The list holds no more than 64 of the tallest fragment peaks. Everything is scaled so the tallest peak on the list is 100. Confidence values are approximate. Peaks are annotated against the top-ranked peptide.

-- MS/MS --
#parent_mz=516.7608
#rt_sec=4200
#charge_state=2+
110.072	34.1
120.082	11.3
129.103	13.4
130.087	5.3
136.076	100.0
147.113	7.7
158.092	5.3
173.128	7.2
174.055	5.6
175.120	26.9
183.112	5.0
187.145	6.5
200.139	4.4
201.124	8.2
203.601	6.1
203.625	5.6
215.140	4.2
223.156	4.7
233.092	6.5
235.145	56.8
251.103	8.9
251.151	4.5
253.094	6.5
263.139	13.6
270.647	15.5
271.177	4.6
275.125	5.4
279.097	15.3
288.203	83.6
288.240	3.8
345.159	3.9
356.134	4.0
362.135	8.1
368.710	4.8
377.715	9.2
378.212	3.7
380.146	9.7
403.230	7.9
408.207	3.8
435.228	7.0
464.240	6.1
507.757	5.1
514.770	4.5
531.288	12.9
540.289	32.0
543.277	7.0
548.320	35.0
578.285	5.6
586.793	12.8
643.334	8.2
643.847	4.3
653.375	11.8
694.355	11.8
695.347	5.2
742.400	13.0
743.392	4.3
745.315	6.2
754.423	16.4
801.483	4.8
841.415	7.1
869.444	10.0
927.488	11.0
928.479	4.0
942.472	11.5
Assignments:
y1: 175.12
y2: 288.20
y3: 403.23
y4: 540.29
y4++: 270.65
y5: 653.38
y6: 754.42
y6++: 377.72
y7: 869.44
y7++: 435.23
b2: 279.10
b3: 380.15
b6: 745.32
y1-NH3: 158.09
y2-NH3: 271.18
y6-H2O++: 368.71
b3-H2O: 362.14
a2: 251.10
p-H2O++: 507.76
TI-CO internal: 187.15
TI internal: 215.14
IH-CO internal: 223.16
IH internal: 251.15
HD internal: 253.09
imm. H: 110.07
imm. Y: 136.08
Ranking:
  YDTIHDIR (99%)
Chemical formula: C45H69N13O15 | Precursor error: +3.3 ppm | Matched intensity: 56% | Organism: Homo sapiens | Specificity: one end was not made by the enzyme | Order not fixed by the main ion series: none

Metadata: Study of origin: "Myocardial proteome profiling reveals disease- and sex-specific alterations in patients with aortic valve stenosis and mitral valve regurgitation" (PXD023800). Source species: Homo sapiens. Experimental condition: run type: pooled QC; method: Q Exactive HF-X, label-free data-dependent acquisition, unfractionated. The protease used was trypsin. Fragmentation by HCD.